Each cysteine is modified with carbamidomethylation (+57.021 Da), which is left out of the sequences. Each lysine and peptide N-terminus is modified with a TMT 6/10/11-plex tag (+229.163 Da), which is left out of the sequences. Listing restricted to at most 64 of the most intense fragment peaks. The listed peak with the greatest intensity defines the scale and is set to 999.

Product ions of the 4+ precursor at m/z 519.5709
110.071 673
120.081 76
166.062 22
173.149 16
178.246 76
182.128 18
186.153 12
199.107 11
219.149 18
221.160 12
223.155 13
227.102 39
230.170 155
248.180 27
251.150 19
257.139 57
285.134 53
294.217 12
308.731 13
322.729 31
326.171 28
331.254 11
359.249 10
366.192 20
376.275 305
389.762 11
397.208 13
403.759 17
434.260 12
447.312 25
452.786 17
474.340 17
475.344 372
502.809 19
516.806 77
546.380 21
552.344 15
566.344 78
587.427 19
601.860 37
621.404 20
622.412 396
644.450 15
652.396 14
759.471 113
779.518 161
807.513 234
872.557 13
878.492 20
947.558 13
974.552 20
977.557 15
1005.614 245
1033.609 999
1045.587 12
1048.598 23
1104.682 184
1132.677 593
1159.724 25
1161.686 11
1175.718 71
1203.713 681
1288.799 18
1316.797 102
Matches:
#1 KGYPEVALHFVK | firm
Intensity explained: 88%
Backbone bonds with an ion: 11 of 11
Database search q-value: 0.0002
Protein match: Coatomer subunit alpha (COPA, P53621)
Residues: 632-643
Measured neutral mass: 2074.254 Da
Marked peaks:
376.28  y1 +K
475.34  y2 +V
622.41  y3 +F
759.47  y4 +H
872.56  y5 +L
587.43  b1 +K
294.22  b1++
644.45  b2 +G
322.73  b2++
807.51  b3 +Y
452.79  b4++ +P
1033.61  b5 +E
1132.68  b6 +V
1203.71  b7 +A
1316.80  b8 +L
359.25  y1-NH3
779.52  a3
1005.61  a5
1104.68  a6
1175.72  a7
1288.80  a8
199.11  internal PE-CO
223.16  internal LH-CO
227.10  internal PE
251.15  internal LH
257.14  internal HF-CO
285.13  internal HF
326.17  internal PEV
397.21  internal PEVA
110.07  imm H
120.08  imm F
230.17  whole tag

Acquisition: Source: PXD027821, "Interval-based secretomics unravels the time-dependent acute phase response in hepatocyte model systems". The sample analysed here came from Homo sapiens. Protease: trypsin. MS instrument: Q Exactive.